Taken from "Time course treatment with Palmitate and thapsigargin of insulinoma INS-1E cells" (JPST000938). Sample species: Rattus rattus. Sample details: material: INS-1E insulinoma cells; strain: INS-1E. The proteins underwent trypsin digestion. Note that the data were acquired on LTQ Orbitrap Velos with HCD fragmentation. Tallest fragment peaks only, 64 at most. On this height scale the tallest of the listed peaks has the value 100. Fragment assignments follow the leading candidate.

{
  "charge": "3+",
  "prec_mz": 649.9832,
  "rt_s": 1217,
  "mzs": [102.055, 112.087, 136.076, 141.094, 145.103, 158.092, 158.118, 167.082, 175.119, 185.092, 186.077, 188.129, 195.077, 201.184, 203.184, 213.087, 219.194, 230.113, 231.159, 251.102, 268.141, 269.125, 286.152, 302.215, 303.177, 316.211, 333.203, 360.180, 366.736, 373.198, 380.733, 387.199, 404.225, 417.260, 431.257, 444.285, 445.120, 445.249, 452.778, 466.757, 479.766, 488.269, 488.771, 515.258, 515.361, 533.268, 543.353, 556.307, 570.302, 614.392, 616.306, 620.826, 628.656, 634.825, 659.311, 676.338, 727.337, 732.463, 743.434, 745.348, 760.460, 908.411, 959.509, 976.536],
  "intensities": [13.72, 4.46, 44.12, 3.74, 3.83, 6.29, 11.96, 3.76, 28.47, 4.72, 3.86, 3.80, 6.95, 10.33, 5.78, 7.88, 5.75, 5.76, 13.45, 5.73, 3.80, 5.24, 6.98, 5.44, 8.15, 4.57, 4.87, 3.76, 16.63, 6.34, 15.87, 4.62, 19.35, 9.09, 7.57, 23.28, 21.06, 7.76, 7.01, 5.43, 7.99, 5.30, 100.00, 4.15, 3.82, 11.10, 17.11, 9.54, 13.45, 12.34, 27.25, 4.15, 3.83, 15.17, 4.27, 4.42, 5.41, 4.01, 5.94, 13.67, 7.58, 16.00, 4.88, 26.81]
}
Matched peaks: 488.77 = b6^2+; 136.08 = immonium Y; 175.12 = y1; 616.31 = y5-64; 976.54 = b6; 404.23 = y3; 543.35 = b2-17; 908.41 = y7-64; 380.73 = b4^2+; 634.83 = b8^2+; 102.06 = immonium E; 745.35 = y6-64; 231.16 = b1^2+; 570.30 = b7^2+; 614.39 = b3-17; 533.27 = y4; 303.18 = y2; 479.77 = b6-18^2+; 760.46 = b4; 431.26 = b5^2+; 286.15 = y2-17; 158.09 = y1-17; 743.43 = b4-17; 230.11 = int TQ; 959.51 = b6-17; 387.20 = y3-17; 316.21 = b3^2+; 112.09 = immonium R-17; 515.26 = y4-18; 732.46 = a4; 628.66 = prec-64^3+
Top candidate: (itraq8)-RVAETDYEM(ox)ETQR
ID confidence: very strong
Other possibilities: nothing close
Monoisotopic mass: 1946.9311 Da
Error: -1.7 ppm
Matched intensity: 67%
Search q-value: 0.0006
From protein: Neurofibromin (Nf1, P97526)
Location: 2552-2564
Precursor neutral mass: 1946.928 Da
Order not fixed by the main ion series: V2-A3